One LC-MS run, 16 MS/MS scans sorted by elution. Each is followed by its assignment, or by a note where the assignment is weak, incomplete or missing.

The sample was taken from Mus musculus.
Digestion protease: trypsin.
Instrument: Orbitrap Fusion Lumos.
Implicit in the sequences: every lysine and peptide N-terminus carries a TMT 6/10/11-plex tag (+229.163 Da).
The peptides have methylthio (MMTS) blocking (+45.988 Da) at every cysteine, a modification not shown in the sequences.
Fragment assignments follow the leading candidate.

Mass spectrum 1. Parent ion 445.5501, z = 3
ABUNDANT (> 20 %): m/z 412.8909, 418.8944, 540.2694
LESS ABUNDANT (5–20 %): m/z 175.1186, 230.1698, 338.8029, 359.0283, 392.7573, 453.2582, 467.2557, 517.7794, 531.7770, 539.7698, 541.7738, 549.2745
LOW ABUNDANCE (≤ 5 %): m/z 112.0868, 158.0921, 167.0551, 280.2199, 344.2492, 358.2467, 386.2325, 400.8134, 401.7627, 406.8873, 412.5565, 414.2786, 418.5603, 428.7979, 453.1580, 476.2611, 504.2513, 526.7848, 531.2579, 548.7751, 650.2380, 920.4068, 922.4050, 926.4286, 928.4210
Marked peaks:
  175.1186 y1 +R
  453.1580 y3 +CE
  358.2467 b3++ +KGA
  158.0921 y1-NH3
  650.2380 y6-H3PO4
  392.7573 b4-H3PO4++
  467.2557 b5-H3PO4++
  531.7770 b6-H3PO4++
  412.8909 precursor-H3PO4+++
  112.0868 immonium R-NH3
  230.1698 tag ion
Suggested sequence: KGAS[+79.9663]CER
Confidence: 99%
Mods: phosphorylation on S4 | Neutral mass: 1333.628 Da

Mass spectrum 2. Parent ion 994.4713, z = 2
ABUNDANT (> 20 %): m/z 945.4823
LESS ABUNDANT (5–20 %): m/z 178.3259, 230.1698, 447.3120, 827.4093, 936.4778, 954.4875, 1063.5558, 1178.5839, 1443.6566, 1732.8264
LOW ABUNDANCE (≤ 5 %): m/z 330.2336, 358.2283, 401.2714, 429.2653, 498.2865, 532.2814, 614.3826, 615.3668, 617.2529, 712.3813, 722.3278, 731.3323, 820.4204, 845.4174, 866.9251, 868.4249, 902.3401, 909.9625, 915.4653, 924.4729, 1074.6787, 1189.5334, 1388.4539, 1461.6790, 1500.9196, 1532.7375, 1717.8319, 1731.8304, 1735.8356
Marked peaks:
  447.3120 y2 +KA
  820.4204 y5 +EED
  1063.5558 y7 +SR
  532.2814 y7++
  1178.5839 y8 +D
  358.2283 b1 +Q
  429.2653 b2 +A
  1532.7375 y12-H3PO4
  498.2865 b3-H3PO4
  712.3813 b5-H3PO4
  827.4093 b6-H3PO4
  1443.6566 b11-H3PO4
  722.3278 b11-H3PO4++
  330.2336 a1
  401.2714 a2
  945.4823 precursor-H3PO4++
  230.1698 tag ion
Suggested sequence: QAS[+79.9663]VDDSREEDKA
Confidence: 99%
Mods: phosphorylation on S3 | Neutral mass: 1986.928 Da

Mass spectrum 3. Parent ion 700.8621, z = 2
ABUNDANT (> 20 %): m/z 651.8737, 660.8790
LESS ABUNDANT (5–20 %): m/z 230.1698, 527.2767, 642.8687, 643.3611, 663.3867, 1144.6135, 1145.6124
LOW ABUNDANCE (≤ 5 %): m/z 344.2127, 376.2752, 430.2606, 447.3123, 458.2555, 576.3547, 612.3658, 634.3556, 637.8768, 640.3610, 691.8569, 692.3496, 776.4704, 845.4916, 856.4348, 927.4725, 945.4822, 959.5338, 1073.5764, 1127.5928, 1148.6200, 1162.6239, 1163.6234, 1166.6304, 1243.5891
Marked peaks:
  376.2752 y1 +K
  447.3123 y2 +A
  576.3547 y3 +E
  663.3867 y4 +S
  776.4704 y5 +I
  344.2127 b1 +N
  458.2555 b2 +N
  845.4916 y6-H3PO4
  959.5338 y7-H3PO4
  527.2767 b3-H3PO4
  640.3610 b4-H3PO4
  856.4348 b6-H3PO4
  927.4725 b7-H3PO4
  430.2606 a2
  651.8737 precursor-H3PO4++
  691.8569 precursor-H2O++
  692.3496 precursor-NH3++
  230.1698 tag ion
Suggested sequence: NNS[+79.9663]ISEAK
Confidence: 99%
Mods: phosphorylation on S3 | Neutral mass: 1399.710 Da

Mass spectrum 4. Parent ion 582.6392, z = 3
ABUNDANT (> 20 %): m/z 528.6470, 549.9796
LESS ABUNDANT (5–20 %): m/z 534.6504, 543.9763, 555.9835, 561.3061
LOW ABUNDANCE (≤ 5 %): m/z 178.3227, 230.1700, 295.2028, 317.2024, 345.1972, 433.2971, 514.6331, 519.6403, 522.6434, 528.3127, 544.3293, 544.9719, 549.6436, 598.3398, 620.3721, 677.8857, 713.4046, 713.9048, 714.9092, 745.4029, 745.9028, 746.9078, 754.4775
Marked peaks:
  433.2971 y2 +GK
  295.2028 y3++ +R
  345.1972 b1 +D
  598.3398 b4-CH4SO
  317.2024 a1
  549.9796 precursor-H3PO4+++
  561.3061 precursor-CH4SO+++
  230.1700 tag ion
Suggested sequence: DAM[+15.9949]VSQLS[+79.9663]RGK
Confidence: 50%
Not ruled out: DAM[+15.9949]VS[+79.9663]QLSRGK (35%)
The site of the modification is ambiguous.
Neutral mass: 1744.896 Da

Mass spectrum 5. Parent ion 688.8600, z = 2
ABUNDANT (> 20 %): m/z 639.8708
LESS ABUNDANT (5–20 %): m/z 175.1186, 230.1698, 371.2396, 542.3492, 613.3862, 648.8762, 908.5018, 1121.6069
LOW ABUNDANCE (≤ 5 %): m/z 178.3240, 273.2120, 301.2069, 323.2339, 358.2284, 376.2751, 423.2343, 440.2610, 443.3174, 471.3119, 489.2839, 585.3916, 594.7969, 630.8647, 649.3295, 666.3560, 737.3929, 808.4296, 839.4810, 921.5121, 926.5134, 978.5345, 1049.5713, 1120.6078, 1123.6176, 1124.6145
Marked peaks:
  175.1186 y1 +R
  371.2396 y3 +PV
  301.2069 b1 +A
  358.2284 b2 +G
  471.3119 b3 +L
  542.3492 b4 +A
  613.3862 b5 +A
  839.4810 b7 +PE
  440.2610 y4-H3PO4
  666.3560 y6-H3PO4
  737.3929 y7-H3PO4
  808.4296 y8-H3PO4
  921.5121 y9-H3PO4
  978.5345 y10-H3PO4
  908.5018 b8-H3PO4
  273.2120 a1
  443.3174 a3
  585.3916 a5
  639.8708 precursor-H3PO4++
  230.1698 tag ion
Suggested sequence: AGLAAPES[+79.9663]PVR
Confidence: 99%
Mods: phosphorylation on S8 | Neutral mass: 1375.705 Da

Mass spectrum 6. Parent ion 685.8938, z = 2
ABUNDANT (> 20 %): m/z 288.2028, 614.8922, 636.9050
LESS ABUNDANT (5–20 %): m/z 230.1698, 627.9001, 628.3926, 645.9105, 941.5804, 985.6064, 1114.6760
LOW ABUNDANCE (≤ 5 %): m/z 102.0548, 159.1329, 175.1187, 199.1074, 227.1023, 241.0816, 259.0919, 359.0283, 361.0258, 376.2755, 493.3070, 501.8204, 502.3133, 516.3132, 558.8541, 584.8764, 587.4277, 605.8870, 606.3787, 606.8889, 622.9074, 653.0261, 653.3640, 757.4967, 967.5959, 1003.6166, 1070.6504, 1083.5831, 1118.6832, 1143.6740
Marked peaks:
  175.1187 y1 +R
  288.2028 y2 +L
  516.3132 y4 +LD
  587.4277 b1 +K
  1083.5831 b5
  757.4967 b3-H3PO4
  985.6064 b5-H3PO4
  493.3070 b5-H3PO4++
  636.9050 precursor-H3PO4++
  230.1698 tag ion
Suggested sequence: KTS[+79.9663]LDLR
Confidence: 70%
Not ruled out: KT[+79.9663]SLDLR (25%)
The site of the modification is ambiguous.
Neutral mass: 1369.773 Da

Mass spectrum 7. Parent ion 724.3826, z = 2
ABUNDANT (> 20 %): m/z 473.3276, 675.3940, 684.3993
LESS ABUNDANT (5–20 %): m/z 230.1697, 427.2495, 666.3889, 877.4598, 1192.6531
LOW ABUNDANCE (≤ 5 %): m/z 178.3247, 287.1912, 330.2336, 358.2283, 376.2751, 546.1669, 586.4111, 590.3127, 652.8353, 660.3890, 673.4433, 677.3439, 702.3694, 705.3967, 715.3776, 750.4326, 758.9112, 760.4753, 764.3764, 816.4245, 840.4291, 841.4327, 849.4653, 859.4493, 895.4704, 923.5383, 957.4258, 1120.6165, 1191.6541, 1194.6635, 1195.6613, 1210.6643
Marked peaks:
  376.2751 y1 +K
  473.3276 y2 +P
  586.4111 y3 +I
  673.4433 y4 +S
  760.4753 y5 +S
  923.5383 y6 +Y
  287.1912 b1 +G
  358.2283 b2 +A
  427.2495 b3-H3PO4
  590.3127 b4-H3PO4
  677.3439 b5-H3PO4
  764.3764 b6-H3PO4
  877.4598 b7-H3PO4
  957.4258 b7-H2O
  330.2336 a2
  675.3940 precursor-H3PO4++
  715.3776 precursor-H2O++
  230.1697 tag ion
Suggested sequence: GAS[+79.9663]YSSIPK
Confidence: 99%
Mods: phosphorylation on S3 | Neutral mass: 1446.751 Da

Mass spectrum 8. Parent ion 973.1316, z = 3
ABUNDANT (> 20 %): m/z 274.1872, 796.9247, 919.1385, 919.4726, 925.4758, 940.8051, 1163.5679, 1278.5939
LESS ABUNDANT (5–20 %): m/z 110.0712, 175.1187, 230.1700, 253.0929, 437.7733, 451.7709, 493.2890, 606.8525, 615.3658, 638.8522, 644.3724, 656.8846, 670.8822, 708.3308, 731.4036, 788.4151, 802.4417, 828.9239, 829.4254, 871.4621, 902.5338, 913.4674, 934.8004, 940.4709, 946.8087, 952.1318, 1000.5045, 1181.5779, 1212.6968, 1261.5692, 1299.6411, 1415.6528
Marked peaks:
  175.1187 y1 +R
  274.1872 y2 +V
  644.3724 y5 +LQE
  731.4036 y6 +S
  802.4417 y7 +A
  902.5338 b4
  451.7709 b4++
  638.8522 b7++ +M[+15.9949]LN
  828.9239 b10++ +QHD
  871.4621 y8-H3PO4
  1000.5045 y9-H3PO4
  1163.5679 y10-H3PO4
  1278.5939 y11-H3PO4
  1415.6528 y12-H3PO4
  708.3308 y12-H3PO4++
  1212.6968 b7-CH4SO
  940.4709 precursor-H3PO4+++
  110.0712 immonium H
  230.1700 tag ion
  829.4254 b10++ 13C
Suggested sequence: GKEEM[+15.9949]LNQHDYES[+79.9663]ASLQEVR
Confidence: 99%
Mods: oxidation on M5 and phosphorylation on S13 | Neutral mass: 2916.373 Da

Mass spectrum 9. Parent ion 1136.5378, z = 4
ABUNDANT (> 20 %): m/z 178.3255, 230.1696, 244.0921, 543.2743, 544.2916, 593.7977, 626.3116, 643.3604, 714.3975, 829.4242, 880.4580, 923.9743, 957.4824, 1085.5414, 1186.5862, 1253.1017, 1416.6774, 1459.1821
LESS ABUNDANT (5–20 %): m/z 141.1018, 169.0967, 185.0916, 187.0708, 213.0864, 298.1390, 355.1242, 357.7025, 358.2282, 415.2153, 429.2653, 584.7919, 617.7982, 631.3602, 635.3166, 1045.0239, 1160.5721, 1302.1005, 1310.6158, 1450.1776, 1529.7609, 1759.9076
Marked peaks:
  1302.1005 y19++
  358.2282 b1 +Q
  429.2653 b2 +A
  544.2916 b3 +D
  643.3604 b4 +V
  714.3975 b5 +A
  829.4242 b6 +D
  957.4824 b7 +Q
  1085.5414 b8 +Q
  1186.5862 b9 +T
  1416.6774 b11 +TE
  1529.7609 b12 +L
  631.3602 y4-H3PO4
  1759.9076 y12-H3PO4
  880.4580 y12-H3PO4++
  923.9743 y13-H3PO4++
  1045.0239 y15-H3PO4++
  1253.1017 y19-H3PO4++
  141.1018 int PA-CO
  169.0967 int PA
  185.0916 int SP
  187.0708 int AD
  244.0921 int DQ
  298.1390 int PAE
  230.1696 tag ion
Suggested sequence: QADVADQQTTELPAENGETENQSPASEEEKEAKS[+79.9663]D
Confidence: 80%
Not ruled out: QADVADQQTTELPAENGETENQSPAS[+79.9663]EEEKEAKSD (10%)
The site of the modification is ambiguous.
Neutral mass: 4542.122 Da

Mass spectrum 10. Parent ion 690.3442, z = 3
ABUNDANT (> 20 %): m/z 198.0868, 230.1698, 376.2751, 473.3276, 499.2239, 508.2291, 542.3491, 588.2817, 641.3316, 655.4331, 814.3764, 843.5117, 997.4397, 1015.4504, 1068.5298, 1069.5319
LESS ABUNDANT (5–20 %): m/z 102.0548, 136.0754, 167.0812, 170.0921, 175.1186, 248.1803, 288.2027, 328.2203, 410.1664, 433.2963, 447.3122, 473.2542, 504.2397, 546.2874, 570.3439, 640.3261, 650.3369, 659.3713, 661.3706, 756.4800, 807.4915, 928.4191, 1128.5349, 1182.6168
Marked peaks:
  376.2751 y1 +K
  473.3276 y2 +P
  640.3261 y3 +S[+79.9663]
  473.2542 b2 +EN
  588.2817 b3 +D
  814.3764 b5 +PE
  928.4191 b6 +N
  1015.4504 b7 +S
  1128.5349 b8 +L
  542.3491 y3-H3PO4
  655.4331 y4-H3PO4
  328.2203 y4-H3PO4++
  756.4800 y5-H3PO4
  843.5117 y6-H3PO4
  997.4397 b7-H2O
  102.0548 immonium E
  230.1698 tag ion
Suggested sequence: ENDPENSLSTLS[+79.9663]PK
Confidence: 99%
Mods: phosphorylation on S12 | Neutral mass: 2068.011 Da

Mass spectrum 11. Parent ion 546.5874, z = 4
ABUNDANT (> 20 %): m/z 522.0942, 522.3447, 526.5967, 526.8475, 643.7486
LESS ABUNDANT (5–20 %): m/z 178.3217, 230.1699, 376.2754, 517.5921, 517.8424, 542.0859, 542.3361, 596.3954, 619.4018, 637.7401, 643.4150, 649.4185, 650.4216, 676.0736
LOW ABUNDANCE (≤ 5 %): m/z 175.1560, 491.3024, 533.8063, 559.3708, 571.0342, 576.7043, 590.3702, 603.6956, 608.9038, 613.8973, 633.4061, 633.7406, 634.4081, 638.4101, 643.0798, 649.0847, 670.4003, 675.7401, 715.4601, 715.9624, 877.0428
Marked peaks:
  376.2754 y1 +K
  491.3024 y2 +D
  590.3702 y3 +V
  559.3708 y6++ +GIK
  608.9038 y7++ +V
  715.4601 y10++ +GGV
  596.3954 y11+++ +K
  533.8063 b6++
  522.3447 y5-NH3++
  522.0942 precursor-H3PO4++++
  542.0859 precursor-H2O++++
  542.3361 precursor-NH3++++
  230.1699 tag ion
  715.9624 y10++ 13C
Suggested sequence: S[+79.9663]KGGVVGIKVDK
Confidence: 99%
Mods: phosphorylation on S1 | Neutral mass: 2182.320 Da

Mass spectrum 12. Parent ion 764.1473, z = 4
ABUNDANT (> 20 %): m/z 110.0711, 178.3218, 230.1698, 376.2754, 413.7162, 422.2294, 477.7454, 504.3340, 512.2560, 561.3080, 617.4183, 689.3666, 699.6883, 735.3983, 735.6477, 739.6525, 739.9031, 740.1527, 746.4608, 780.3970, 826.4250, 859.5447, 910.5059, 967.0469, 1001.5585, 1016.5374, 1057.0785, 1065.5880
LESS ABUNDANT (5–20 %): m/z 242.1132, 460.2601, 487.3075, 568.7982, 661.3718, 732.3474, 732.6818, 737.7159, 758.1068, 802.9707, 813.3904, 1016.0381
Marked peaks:
  376.2754 y1 +K
  504.3340 y2 +Q
  617.4183 y3 +L
  746.4608 y4 +E
  859.5447 y5 +I
  910.5059 y11++
  967.0469 y12++ +L
  460.2601 b2 +TE
  561.3080 b3 +T
  689.3666 b4 +Q
  826.4250 b5 +H
  413.7162 b5++
  477.7454 b6++ +Q
  732.3474 b14+++
  487.3075 y2-NH3
  1001.5585 y13-H3PO4++
  1065.5880 y14-H3PO4++
  512.2560 b7-H3PO4++
  568.7982 b8-H3PO4++
  661.3718 a4
  739.6525 precursor-H3PO4++++
  110.0711 immonium H
  230.1698 tag ion
  732.6818 b14+++ 13C
  739.9031 precursor-H3PO4++++ 13C
  740.1527 precursor-H3PO4++++ 13C2
Suggested sequence: TETQHQS[+79.9663]LSEKEEEIELQK
Confidence: 99%
Mods: phosphorylation on S7 | Neutral mass: 3052.560 Da

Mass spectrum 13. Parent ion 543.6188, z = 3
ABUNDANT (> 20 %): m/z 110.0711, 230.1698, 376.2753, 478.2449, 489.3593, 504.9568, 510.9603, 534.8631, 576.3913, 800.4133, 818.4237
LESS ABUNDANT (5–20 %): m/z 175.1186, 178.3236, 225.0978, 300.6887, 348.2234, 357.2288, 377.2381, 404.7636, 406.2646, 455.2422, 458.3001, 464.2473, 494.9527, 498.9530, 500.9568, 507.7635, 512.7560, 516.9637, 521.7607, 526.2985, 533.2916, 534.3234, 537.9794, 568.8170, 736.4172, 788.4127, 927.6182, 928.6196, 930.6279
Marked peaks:
  376.2753 y1 +K
  489.3593 y2 +L
  576.3913 y3 +S
  357.2288 y4++ +H
  377.2381 b1 +F
  348.2234 y4-H2O++
  533.2916 b3-H3PO4
  818.4237 b6-H3PO4
  478.2449 b7-H3PO4++
  521.7607 b8-H3PO4++
  510.9603 precursor-H3PO4+++
  225.0978 int HS
  110.0711 immonium H
  230.1698 tag ion
Suggested sequence: FS[+79.9663]SLGDHSLK
Confidence: 50%
Not ruled out: FSS[+79.9663]LGDHSLK (45%)
The site of the modification is ambiguous.
Neutral mass: 1627.835 Da

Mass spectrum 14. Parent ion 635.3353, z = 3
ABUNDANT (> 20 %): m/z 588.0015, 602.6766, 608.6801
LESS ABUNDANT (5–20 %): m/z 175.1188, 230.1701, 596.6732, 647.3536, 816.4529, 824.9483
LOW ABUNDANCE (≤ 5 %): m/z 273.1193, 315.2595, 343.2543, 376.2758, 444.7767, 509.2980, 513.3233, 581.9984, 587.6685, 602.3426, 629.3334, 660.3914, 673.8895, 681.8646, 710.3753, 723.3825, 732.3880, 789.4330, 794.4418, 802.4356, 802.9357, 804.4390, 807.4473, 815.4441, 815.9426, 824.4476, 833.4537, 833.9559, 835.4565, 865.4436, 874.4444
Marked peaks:
  175.1188 y1 +R
  444.7767 y6++
  509.2980 y7++ +E
  647.3536 y9++ +FE
  343.2543 b1 +I
  865.4436 b11++
  273.1193 y2-NH3
  681.8646 y10-H3PO4++
  732.3880 y11-H3PO4++
  513.3233 b3-H3PO4
  660.3914 b4-H3PO4
  789.4330 b5-H3PO4
  673.8895 b8-H3PO4++
  816.4529 b11-H3PO4++
  315.2595 a1
  602.6766 precursor-H3PO4+++
  629.3334 precursor-H2O+++
  230.1701 tag ion
Suggested sequence: ITS[+79.9663]FEEAKGLDR
Confidence: 90%
Not ruled out: IT[+79.9663]SFEEAKGLDR (5%)
The site of the modification is ambiguous.
Mods: phosphorylation on S3 | Neutral mass: 1902.984 Da

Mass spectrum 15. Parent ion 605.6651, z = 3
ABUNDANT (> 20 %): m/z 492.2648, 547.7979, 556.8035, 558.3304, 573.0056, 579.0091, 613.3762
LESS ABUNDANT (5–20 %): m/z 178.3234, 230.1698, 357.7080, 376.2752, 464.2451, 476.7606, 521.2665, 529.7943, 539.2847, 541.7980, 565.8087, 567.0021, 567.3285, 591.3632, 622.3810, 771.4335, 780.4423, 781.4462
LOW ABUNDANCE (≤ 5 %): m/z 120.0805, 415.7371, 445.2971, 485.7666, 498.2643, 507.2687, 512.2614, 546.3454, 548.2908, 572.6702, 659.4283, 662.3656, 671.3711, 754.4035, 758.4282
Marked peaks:
  376.2752 y1 +K
  662.3656 y9++
  492.2648 b2 +FD
  529.7943 b7++
  445.2971 y2-H3PO4
  546.3454 y3-H3PO4
  659.4283 y4-H3PO4
  613.3762 y9-H3PO4++
  671.3711 b10-H3PO4++
  573.0056 precursor-H3PO4+++
  567.3285 int PVRVD
  120.0805 immonium F
  230.1698 tag ion
Suggested sequence: FDPVRVDITS[+79.9663]K
Confidence: 90%
Not ruled out: FDPVRVDIT[+79.9663]SK (10%)
The site of the modification is ambiguous.
Mods: phosphorylation on S10 | Neutral mass: 1813.973 Da

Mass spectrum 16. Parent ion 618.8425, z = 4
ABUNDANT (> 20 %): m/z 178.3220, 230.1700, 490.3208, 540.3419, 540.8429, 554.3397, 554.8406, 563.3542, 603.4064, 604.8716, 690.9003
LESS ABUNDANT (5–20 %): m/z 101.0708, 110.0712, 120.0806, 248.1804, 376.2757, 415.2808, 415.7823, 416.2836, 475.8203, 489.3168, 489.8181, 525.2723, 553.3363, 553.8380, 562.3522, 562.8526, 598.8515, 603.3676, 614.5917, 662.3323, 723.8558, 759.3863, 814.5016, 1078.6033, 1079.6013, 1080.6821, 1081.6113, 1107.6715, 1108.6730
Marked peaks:
  376.2757 y1 +K
  525.2723 y2 +C
  662.3323 y3 +H
  759.3863 y4 +P
  723.8558 y7++ +KYS[+79.9663]
  490.3208 b2 +FI
  603.4064 b3 +I
  814.5016 b5 +PN
  614.5917 precursor-NH3++++
  110.0712 immonium H
  120.0806 immonium F
  230.1700 tag ion
Suggested sequence: FIIPNIVKYS[+79.9663]PHCK
Confidence: 60%
Not ruled out: FIIPNIVKY[+79.9663]SPHCK (40%)
The site of the modification is ambiguous.
Neutral mass: 2471.341 Da